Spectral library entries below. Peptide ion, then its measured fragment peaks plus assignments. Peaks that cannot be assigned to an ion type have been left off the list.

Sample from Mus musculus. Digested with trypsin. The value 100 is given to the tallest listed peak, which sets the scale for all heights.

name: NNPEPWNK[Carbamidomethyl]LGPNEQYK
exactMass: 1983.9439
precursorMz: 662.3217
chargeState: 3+
Mass|rel. int.|label
129.10|21|y1-H2O
130.09|9|y1-NH3
136.08|15|imm(Y)
147.11|15|y1
199.11|32|int. PE-CO
201.10|12|a2
212.07|47|b2-NH3
227.10|32|int. PE
229.09|39|b2
284.14|14|y4++
309.12|11|b3-NH3
310.18|15|y2
398.18|12|int. PWN
438.23|7|y3
583.30|16|int. PWNK[Carbamidomethyl]
624.32|8|y10++
696.38|16|int. PWNK[Carbamidomethyl]L
717.36|9|y11++
757.38|11|y12-NH3++
765.89|100|y12++
778.37|24|y6
821.40|10|y13-H2O++
835.39|71|y7
878.93|20|y14++
948.48|28|y8
1133.59|9|y9
1247.64|12|y10
$$$$
Match confidence: 90%

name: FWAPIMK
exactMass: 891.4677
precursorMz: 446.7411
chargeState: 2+
Mass|rel. int.|label
104.05|8|imm(M)
120.08|100|imm(F)
129.10|24|y1-H2O
130.09|11|y1-NH3
141.10|6|int. AP-CO
147.11|20|y1
159.09|18|imm(W)
169.10|8|int. AP
183.15|9|int. PI-CO
211.14|11|int. PI
278.15|30|y2
282.18|13|int. API
306.16|34|a2
334.15|14|b2
342.18|7|int. PIM
391.24|4|y3
413.22|6|int. APIM
488.29|37|y4
559.33|49|y5
745.40|15|y6
$$$$
Match confidence: 99%